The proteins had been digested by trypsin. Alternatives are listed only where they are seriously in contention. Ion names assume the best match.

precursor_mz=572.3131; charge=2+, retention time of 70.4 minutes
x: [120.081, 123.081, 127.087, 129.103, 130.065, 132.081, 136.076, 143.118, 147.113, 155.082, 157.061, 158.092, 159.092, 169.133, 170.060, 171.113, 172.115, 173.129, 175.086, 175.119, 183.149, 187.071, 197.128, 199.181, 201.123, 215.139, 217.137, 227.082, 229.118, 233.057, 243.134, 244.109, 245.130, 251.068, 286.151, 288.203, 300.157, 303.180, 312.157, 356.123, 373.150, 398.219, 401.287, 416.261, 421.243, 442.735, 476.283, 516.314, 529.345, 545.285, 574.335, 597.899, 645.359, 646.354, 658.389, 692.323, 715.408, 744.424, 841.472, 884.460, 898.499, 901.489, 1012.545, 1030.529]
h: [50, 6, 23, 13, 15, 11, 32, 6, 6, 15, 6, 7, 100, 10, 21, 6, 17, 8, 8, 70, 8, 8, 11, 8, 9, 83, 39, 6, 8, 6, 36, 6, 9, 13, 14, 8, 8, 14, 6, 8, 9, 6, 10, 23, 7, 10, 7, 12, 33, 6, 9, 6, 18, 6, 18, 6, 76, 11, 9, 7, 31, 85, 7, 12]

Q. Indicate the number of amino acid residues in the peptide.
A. The peptide has 9 residues.

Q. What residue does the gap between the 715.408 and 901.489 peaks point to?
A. It works out to 186.081, which fits tryptophan (W) (residue mass 186.079).

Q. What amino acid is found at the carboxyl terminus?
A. Arginine (R)

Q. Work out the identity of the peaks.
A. 175.119 is y1 +R, 303.180 is y2 +Q, 416.261 is y3 +L, 529.345 is y4 +L, 658.389 is y5 +E, 715.408 is y6 +G, 901.489 is y7 +W, 1030.529 is y8 +E, 243.134 is b2 +LE, 158.092 is y1-NH3, 286.151 is y2-NH3, 884.460 is y7-NH3, 442.735 is y7-NH3++, 215.139 is a2, 187.071 is GE internal, 244.109 is WG internal, 300.157 is GEL internal, 373.150 is EWG internal, 159.092 is immonium W

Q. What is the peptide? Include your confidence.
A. LEWGELLQR [99%]

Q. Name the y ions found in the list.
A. y1, y2, y3, y4, y5, y6, y7 and y8.

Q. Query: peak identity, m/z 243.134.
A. At m/z 243.134 the ion is b2, which denotes the first 2 residues (LE), charge 1+.

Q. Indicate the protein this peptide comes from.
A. Uncharacterized protein (PTSG_02425, F2U262, Salpingoeca rosetta), residues 649 to 657.